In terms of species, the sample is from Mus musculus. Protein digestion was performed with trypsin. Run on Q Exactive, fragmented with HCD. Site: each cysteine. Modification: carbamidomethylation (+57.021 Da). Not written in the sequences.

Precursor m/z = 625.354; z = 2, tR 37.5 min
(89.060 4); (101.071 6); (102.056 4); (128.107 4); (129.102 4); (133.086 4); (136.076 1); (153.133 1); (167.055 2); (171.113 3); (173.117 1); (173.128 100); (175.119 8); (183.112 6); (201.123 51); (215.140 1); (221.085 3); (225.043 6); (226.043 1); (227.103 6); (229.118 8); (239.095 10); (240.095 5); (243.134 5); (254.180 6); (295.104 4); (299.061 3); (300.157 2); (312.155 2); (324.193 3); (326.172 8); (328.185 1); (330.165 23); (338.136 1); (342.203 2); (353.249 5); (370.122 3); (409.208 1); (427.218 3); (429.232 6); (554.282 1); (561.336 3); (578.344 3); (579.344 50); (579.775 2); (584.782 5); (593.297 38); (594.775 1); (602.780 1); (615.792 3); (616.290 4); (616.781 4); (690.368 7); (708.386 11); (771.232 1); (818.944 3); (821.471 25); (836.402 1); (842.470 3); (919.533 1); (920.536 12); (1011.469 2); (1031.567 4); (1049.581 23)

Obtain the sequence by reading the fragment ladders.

At charge 2+, a precursor m/z of 625.354 gives a neutral mass of 1248.693 Da.

y ladder, read from the C-terminal end, beginning with water plus a proton (19.018):
y1 153.133: +134.115 = K(+6.02)
y2 254.180: +101.047 = T
y3 353.249: +99.069 = V
y5 579.344: +226.095 = a gap that may be E + P (this step gives no order)
y6 708.386: +129.042 = E
y7 821.471: +113.085 = L/I
y8 920.536: +99.065 = V
y9 1049.581: +129.045 = E
Last y -> MH+ (whole peptide): 200.12 = a gap that may be L/I + S, or T + V (this step gives no order)

b ladder, starting at 1.007 for a proton, read from the N-terminus:
b2 201.123: +200.116 = a gap that may be L/I + S, or T + V (this step gives no order)
b3 330.165: +129.042 = E
b4 429.232: +99.067 = V

Combined: [gap 200.116]EVLE[gap 226.095]VTK[+6.0201]. These steps give only the mass of each gap. Each L may be isoleucine.

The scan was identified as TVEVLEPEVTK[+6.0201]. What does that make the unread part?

200.116: TV, 200.116 by calculation
226.095: PE, 226.095 by calculation
Calculated mass 1248.691 Da; observed 1248.693 Da.

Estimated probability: 99%
Fragment matches: [(102.056, "immonium E"), (153.133, "y1"), (173.128, "a2"), (183.112, "b2-H2O"), (201.123, "b2"), (215.140, "LE-CO internal"), (227.103, "EP internal"), (229.118, "VE internal"), (243.134, "LE internal"), (254.180, "y2"), (312.155, "b3-H2O"), (324.193, "EVL-H2O internal"), (326.172, "PEV internal"), (328.185, "VEV internal"), (330.165, "b3"), (342.203, "EVL internal"), (353.249, "y3"), (427.218, "PEVT internal"), (429.232, "b4"), (561.336, "y5-H2O"), (579.344, "y5"), (708.386, "y6"), (821.471, "y7"), (920.536, "y8"), (1031.567, "y9-H2O"), (1049.581, "y9")]